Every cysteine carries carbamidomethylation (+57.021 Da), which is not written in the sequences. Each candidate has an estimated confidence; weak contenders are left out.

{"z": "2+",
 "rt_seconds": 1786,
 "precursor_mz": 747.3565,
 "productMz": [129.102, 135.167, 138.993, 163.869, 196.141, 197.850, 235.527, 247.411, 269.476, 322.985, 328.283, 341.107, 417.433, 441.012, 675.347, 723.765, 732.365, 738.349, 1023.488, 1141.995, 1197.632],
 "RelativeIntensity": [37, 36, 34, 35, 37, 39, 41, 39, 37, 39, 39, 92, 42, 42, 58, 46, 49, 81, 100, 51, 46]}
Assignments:
mz,ion
675.347,y6
732.365,y7
1023.488,y10
129.102,y1-H2O
341.107,b4-NH3
738.349,precursor-H2O++
Possible sequences:
#1 QGGDLGSFGPGQM[Oxidation]VK, 60%

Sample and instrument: The digesting enzyme was trypsin. Peptides were fragmented with HCD and the spectra were recorded on Orbitrap Fusion Lumos.